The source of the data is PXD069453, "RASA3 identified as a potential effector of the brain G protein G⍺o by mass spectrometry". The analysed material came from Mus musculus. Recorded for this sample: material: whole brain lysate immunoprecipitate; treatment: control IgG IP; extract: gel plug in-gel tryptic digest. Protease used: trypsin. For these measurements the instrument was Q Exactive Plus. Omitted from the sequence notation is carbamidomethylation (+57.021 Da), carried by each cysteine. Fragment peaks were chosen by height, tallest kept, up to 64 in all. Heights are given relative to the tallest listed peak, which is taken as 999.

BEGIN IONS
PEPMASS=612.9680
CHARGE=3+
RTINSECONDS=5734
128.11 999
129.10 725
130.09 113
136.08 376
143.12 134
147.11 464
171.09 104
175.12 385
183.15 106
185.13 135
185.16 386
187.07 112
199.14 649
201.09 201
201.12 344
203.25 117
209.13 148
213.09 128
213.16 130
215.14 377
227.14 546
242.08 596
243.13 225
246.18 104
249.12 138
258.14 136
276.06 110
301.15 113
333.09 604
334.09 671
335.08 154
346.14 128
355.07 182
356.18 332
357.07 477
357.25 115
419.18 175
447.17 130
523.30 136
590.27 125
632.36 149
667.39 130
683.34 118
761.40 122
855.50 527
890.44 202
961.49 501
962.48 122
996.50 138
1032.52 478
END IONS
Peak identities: 147.11 = y1, 246.18 = y2, 632.36 = y5, 761.40 = y6, 890.44 = y7, 961.49 = y8, 1032.52 = y9, 227.14 = b2, 356.18 = b3, 590.27 = b5, 129.10 = y1-H2O, 130.09 = y1-NH3, 357.25 = y3-NH3, 209.13 = b2-H2O, 128.11 = a1, 199.14 = a2
Call: [Acetyl]-LAEFSSQAAEEEEKVK, probability 0.85; alternatively none of these, probability 0.15
Mods: acetylation on the N-terminus | Chemical formula: C79H125N19O31 | Theoretical neutral mass: 1835.8789 Da | Precursor error: +1.8 ppm | Intensity explained: 42% | Bond coverage: 10 of 15 | Source protein: Myosin-14 (Myh14, Q6URW6) | Species: Mus musculus | Observed mass: 1835.882 Da | Order not shown by the fragments: L1-A2, F4-S5, S6-Q7, E12-K14